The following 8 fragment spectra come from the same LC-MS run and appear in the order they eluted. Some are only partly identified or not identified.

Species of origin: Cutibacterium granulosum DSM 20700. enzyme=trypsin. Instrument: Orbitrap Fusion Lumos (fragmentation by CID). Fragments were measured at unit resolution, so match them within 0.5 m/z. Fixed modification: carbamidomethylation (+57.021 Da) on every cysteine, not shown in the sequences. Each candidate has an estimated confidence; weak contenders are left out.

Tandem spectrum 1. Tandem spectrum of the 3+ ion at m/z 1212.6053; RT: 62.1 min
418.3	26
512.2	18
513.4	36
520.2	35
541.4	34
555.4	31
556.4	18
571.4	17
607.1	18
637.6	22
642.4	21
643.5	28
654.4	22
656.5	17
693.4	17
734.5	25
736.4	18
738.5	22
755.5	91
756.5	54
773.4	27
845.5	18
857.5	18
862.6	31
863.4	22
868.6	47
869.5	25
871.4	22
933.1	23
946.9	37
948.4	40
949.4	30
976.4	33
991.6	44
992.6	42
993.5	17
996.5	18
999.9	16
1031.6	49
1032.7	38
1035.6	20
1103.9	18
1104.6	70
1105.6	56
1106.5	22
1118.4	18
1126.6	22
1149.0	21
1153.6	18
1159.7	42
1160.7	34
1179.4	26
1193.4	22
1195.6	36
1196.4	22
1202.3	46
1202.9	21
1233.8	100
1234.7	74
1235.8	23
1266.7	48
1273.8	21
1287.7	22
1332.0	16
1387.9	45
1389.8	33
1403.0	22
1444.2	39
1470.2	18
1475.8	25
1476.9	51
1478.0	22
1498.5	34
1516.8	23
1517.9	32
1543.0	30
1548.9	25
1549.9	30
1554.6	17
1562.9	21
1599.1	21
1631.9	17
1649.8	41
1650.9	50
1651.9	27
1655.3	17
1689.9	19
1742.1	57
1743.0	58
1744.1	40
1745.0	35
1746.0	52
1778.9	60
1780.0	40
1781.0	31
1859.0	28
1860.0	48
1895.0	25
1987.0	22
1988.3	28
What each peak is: y4 at 418.3, y5 at 555.4, y6 at 654.4, y7 at 755.5, y8 at 868.6, y9 at 1031.6, y11 at 1159.7, y12 at 1273.8, y12²⁺ at 637.6, y14 at 1475.8, y15 at 1562.9, y16 at 1649.8, y17 at 1778.9, y18²⁺ at 946.9, y21²⁺ at 1118.4, y22²⁺ at 1153.6, y23²⁺ at 1202.3, y24²⁺ at 1266.7, y26²⁺ at 1387.9, b5 at 541.4, b6 at 642.4, b8 at 862.6, b9 at 991.6, b10 at 1104.6, b11 at 1233.8, b14 at 1516.8, b15 at 1631.9, b18 at 1987.0, y23-H2O²⁺ at 1193.4, b8-NH3 at 845.5, y7-NH3 or y14²⁺ at 738.5, y7 M+1 at 756.5, y8 M+1 at 869.5, y9 M+1 at 1032.7, b10 M+1 at 1105.6, y11 M+1 at 1160.7, b11 M+1 at 1234.7, y16 M+1 at 1650.9, y17 M+1 at 1780.0
Leading candidate: KLAEVTGYEIEPADDLIESSSDNGAYITVHSAIK (99%)
Elemental formula: C159H251N39O58 | Calculated monoisotopic mass: 3634.7890 Da | Mass error: +1.4 ppm

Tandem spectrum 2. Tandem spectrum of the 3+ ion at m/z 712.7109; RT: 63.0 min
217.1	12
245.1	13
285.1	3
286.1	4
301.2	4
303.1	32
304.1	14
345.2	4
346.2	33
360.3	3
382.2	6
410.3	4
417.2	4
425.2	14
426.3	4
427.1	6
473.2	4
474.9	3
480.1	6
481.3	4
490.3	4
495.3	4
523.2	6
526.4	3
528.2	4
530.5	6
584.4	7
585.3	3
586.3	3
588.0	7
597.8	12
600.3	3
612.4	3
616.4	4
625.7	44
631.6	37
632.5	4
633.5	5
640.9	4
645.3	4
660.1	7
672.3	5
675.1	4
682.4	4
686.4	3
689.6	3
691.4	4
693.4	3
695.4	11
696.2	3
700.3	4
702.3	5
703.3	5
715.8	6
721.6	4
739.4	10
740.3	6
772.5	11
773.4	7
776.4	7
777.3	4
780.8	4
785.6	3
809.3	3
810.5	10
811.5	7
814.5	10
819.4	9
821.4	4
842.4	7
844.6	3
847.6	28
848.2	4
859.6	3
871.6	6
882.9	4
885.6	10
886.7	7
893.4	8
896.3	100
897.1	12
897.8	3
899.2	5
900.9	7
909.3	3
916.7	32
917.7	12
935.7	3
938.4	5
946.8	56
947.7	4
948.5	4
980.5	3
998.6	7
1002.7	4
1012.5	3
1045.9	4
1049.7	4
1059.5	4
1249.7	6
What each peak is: y3 at 345.2, y8 at 814.5, y15²⁺ at 819.4, y16²⁺ at 847.6, y17³⁺ at 597.8, y18²⁺ at 946.8, y18³⁺ at 631.6, b2 at 245.1, b3 at 346.2, b4-H2O at 425.2, a2 at 217.1, y17²⁺ or b17²⁺ at 896.3, b4-H2O M+1 at 426.3
Leading candidate: LMTPGELTNEHVDAVIAGLR (80%)

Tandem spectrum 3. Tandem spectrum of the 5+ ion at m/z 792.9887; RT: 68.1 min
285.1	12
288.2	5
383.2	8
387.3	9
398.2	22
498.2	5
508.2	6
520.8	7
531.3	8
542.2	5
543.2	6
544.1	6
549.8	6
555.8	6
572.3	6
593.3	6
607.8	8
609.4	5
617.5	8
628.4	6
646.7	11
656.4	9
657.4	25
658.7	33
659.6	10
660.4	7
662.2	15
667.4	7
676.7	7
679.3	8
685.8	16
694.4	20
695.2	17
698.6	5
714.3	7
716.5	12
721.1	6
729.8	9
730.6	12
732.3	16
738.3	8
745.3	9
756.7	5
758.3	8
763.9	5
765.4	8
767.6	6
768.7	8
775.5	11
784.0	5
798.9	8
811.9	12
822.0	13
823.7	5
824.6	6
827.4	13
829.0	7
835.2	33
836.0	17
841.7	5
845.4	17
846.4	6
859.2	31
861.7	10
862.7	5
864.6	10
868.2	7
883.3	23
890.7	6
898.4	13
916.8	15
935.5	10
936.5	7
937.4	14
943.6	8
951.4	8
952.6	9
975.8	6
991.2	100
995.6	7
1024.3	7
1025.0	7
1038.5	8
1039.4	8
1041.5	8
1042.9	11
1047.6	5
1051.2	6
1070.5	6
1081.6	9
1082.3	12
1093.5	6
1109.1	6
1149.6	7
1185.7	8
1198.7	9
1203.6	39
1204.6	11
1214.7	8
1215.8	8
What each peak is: y7 at 827.4, y20²⁺ at 1081.6, y23³⁺ at 835.2, y24³⁺ at 859.2, b7 at 732.3, b8 at 845.4, b12 at 1203.6, b11-H2O at 1070.5, a4 at 387.3, b8 M+1 at 846.4, b12 M+1 at 1204.6
Leading candidate: IATETTDLADGDLAALNNSFGFGGHNVTLAFTNQHATR (90%)
Elemental formula: C171H262N50O59 | Calculated monoisotopic mass: 3959.9038 Da | Mass error: +0.8 ppm

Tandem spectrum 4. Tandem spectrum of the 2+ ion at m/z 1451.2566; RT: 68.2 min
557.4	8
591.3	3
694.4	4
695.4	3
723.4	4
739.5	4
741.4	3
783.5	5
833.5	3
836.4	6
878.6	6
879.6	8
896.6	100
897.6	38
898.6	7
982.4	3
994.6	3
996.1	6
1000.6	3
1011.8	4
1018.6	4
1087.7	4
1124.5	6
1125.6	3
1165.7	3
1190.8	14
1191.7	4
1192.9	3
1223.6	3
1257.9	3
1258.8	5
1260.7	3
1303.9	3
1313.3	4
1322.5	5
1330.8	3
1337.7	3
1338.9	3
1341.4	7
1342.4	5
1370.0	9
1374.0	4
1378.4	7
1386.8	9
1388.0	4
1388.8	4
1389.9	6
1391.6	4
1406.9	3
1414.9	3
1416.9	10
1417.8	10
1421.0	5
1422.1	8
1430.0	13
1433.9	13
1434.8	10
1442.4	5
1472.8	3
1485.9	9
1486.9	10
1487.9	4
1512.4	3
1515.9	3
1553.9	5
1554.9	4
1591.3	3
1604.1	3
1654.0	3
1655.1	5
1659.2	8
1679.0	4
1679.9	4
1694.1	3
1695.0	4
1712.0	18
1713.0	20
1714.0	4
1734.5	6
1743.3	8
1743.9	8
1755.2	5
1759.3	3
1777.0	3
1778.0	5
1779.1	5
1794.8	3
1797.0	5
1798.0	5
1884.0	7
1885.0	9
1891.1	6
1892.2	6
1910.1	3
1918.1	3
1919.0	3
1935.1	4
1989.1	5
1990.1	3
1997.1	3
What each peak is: y7 at 783.5, y8 at 896.6, y12 at 1386.8, y13 at 1485.9, y15 at 1712.0, b10 at 1190.8, b12 at 1416.9, b13 at 1515.9, b14 at 1679.0, b15 at 1778.0, b16 at 1891.1, y8-NH3 at 879.6, y15-H2O at 1694.1, y15-NH3 at 1695.0, b17-NH3 at 1989.1, y8 M+1 at 897.6, b10 M+1 at 1191.7, y12 M+1 at 1388.0, b12 M+1 at 1417.8, b14 M+1 at 1679.9, y15 M+1 at 1713.0, b15 M+1 at 1779.1, b16 M+1 at 1892.2, b17-NH3 M+1 at 1990.1
Leading candidate: IAWTSYLAQRPEVYVLDLASGQQHR (90%)
Elemental formula: C131H201N37O38 | Calculated monoisotopic mass: 2900.4933 Da | Mass error: +1.8 ppm

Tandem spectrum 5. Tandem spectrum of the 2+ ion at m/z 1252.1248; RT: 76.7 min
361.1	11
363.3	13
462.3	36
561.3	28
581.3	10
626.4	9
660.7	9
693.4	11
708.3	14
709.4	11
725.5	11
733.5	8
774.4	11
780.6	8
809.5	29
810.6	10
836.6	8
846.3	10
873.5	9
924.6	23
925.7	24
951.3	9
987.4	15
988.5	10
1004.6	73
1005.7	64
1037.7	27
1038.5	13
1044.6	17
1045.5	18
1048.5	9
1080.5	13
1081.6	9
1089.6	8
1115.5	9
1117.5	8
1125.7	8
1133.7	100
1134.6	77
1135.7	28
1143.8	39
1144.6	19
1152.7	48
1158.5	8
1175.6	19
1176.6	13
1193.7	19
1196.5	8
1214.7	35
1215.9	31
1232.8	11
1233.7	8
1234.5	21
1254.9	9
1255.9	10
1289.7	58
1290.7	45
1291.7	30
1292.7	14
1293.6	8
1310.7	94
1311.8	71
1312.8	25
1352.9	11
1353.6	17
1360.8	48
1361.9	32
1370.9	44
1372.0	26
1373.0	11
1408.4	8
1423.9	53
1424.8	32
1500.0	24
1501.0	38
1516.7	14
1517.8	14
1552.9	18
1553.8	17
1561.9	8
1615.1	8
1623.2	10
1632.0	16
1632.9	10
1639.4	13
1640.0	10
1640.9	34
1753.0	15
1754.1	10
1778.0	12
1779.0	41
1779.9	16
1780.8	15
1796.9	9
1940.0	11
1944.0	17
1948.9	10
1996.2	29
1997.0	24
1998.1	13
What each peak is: y3 at 363.3, y4 at 462.3, y5 at 561.3, y7 at 809.5, y8 at 924.6, y9 at 1037.7, y10 at 1152.7, y12 at 1310.7, y13 at 1423.9, y14 at 1552.9, y15 at 1640.0, y16 at 1753.0, y19 at 1996.2, b11 at 1080.5, b12 at 1193.7, b8-H2O at 733.5, b12-H2O at 1175.6, b16-H2O at 1561.9, y7 M+1 at 810.6, y9 M+1 at 1038.5, b11 M+1 at 1081.6, b12-H2O M+1 at 1176.6, y12 M+1 at 1311.8, y13 M+1 at 1424.8, y14 M+1 at 1553.8, y16 M+1 at 1754.1
Leading candidate: YSSAVGGELSELGTDLDTFVVSTR (90%)
Elemental formula: C108H171N27O41 | Calculated monoisotopic mass: 2502.2126 Da | Mass error: +9.0 ppm

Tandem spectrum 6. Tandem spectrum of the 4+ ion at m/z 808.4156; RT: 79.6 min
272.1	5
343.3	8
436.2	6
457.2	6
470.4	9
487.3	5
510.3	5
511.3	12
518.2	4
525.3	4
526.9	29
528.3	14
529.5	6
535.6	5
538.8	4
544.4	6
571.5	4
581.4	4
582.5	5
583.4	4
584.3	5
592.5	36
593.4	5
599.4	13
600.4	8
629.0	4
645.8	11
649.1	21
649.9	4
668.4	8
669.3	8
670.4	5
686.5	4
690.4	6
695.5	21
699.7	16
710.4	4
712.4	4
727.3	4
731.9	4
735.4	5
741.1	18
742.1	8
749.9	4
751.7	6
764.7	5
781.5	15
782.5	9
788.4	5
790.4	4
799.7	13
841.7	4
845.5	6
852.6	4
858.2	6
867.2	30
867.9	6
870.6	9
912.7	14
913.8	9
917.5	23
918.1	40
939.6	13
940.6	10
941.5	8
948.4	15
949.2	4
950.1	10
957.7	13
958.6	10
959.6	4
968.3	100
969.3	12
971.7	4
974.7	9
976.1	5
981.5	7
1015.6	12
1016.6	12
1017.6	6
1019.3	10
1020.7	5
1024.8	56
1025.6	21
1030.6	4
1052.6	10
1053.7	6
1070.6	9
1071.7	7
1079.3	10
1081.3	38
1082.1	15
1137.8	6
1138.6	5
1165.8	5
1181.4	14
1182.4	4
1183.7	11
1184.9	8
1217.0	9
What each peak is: y8 at 948.4, y12²⁺ at 695.5, y15²⁺ at 867.2, y16²⁺ at 917.5, y17²⁺ at 968.3, y18²⁺ at 1024.8, y19²⁺ at 1081.3, y20²⁺ at 1137.8, y21²⁺ at 1181.4, y22²⁺ at 1217.0, b3 at 272.1, b4 at 343.3, b5 at 457.2, b6 at 528.3, b7 at 599.4, b8 at 686.5, b9 at 799.7, b10 at 870.6, b11 at 957.7, b12 at 1070.6, b13 at 1183.7, b13²⁺ at 592.5, b15²⁺ at 699.7, b6-NH3 at 511.3, b8-H2O at 668.4, b8-NH3 at 669.3, b9-H2O at 781.5, b10-H2O at 852.6, b11-H2O at 939.6, b12-H2O at 1052.6, b16-H2O²⁺ at 741.1, b19-H2O²⁺ at 912.7, y11²⁺ or y17³⁺ at 645.8, b9-H2O M+1 at 782.5, y8 M+1 at 949.2, b12 M+1 at 1071.7, b13 M+1 at 1184.9
Leading candidate: SALANAASIASLLLTTETLVVDKPDDEDDDK (90%)
Elemental formula: C137H228N34O55 | Calculated monoisotopic mass: 3229.6089 Da | Mass error: +7.5 ppm

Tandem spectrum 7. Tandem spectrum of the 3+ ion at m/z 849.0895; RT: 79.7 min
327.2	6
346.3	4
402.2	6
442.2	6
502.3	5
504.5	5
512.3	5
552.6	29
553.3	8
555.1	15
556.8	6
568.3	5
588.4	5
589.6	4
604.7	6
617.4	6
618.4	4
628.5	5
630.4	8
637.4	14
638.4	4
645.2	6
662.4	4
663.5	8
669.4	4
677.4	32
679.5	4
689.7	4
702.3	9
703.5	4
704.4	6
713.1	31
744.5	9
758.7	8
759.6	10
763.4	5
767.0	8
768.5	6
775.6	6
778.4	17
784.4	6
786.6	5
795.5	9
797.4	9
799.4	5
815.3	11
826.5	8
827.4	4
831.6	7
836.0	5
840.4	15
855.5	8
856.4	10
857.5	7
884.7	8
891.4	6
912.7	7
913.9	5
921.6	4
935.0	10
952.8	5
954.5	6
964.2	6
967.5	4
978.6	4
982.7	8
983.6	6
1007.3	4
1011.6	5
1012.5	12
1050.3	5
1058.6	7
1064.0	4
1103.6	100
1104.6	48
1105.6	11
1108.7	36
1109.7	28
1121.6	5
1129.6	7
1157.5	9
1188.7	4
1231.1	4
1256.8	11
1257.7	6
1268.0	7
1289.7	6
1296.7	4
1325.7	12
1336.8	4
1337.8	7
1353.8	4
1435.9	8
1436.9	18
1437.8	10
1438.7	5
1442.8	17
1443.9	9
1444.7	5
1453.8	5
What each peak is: y5 at 677.4, y6 at 778.4, y7 at 891.4, y9 at 1103.6, y9²⁺ at 552.6, y11 at 1289.7, y13²⁺ at 744.5, b4 at 402.2, b7 at 702.3, b8 at 815.3, b10 at 1058.6, b11 at 1157.5, b12 at 1256.8, b14 at 1442.8, b18²⁺ at 935.0, b21²⁺ at 1121.6, b5-NH3 at 442.2, b8-H2O at 797.4, b13-H2O at 1325.7, b13-H2O²⁺ at 663.5, b14-H2O²⁺ at 713.1, b7 M+1 at 703.5, y9 M+1 at 1104.6, b12 M+1 at 1257.7, b14 M+1 at 1443.9
Leading candidate: SEQGGGWLGWVVSVPDLTPFEER (90%)
Elemental formula: C116H169N29O36 | Calculated monoisotopic mass: 2544.2285 Da | Mass error: +7.1 ppm

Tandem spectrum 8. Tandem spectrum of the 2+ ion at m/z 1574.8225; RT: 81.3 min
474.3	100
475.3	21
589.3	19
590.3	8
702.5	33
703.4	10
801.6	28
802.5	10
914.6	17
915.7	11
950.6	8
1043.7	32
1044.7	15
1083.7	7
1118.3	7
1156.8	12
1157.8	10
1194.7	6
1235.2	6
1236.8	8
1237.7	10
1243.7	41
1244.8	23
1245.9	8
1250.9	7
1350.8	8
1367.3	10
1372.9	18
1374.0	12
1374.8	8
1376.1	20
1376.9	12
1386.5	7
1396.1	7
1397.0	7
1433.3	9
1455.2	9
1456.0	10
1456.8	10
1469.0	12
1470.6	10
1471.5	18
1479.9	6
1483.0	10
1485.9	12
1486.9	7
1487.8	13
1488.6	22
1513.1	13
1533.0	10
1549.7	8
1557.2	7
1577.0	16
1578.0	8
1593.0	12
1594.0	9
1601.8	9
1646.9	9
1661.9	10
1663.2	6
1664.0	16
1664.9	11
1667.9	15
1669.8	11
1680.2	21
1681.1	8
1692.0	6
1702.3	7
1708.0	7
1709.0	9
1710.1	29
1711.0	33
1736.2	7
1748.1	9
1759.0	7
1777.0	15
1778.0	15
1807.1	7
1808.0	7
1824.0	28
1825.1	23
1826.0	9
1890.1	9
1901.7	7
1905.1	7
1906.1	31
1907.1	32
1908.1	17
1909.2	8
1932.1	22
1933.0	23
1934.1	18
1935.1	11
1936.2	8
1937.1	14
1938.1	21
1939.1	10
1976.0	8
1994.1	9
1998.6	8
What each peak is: y4 at 474.3, y5 at 589.3, y6 at 702.5, y7 at 801.6, y8 at 914.6, y9 at 1043.7, y10 at 1156.8, y11 at 1243.7, y12 at 1372.9, y13 at 1485.9, y15 at 1710.1, y16 at 1824.0, y17 at 1937.1, y24²⁺ at 1376.1, y25²⁺ at 1433.3, y26²⁺ at 1483.0, b10 at 1083.7, b14 at 1577.0, b15 at 1664.0, b16 at 1777.0, b17 at 1906.1, b20²⁺ at 1118.3, y13-NH3 at 1469.0, y15-H2O at 1692.0, y16-NH3 at 1807.1, b9-H2O at 950.6, b11-H2O at 1194.7, b15-NH3 at 1646.9, b16-H2O at 1759.0, b18-NH3 at 1976.0, y4 M+1 at 475.3, y5 M+1 at 590.3, y6 M+1 at 703.4, y7 M+1 at 802.5, y8 M+1 at 915.7, y9 M+1 at 1044.7, y10 M+1 at 1157.8, y11 M+1 at 1244.8, y12 M+1 at 1374.0, y13 M+1 at 1486.9, b14 M+1 at 1578.0, b15 M+1 at 1664.9, y15 M+1 at 1711.0, b16 M+1 at 1778.0, y16-NH3 M+1 at 1808.0, y16 M+1 at 1825.1, b17 M+1 at 1907.1, y17 M+1 at 1938.1
Leading candidate: ALVDLQQTVDELNHSLESIELVLDPETK (99%)
Elemental formula: C137H226N34O50 | Calculated monoisotopic mass: 3147.6187 Da | Mass error: +3.7 ppm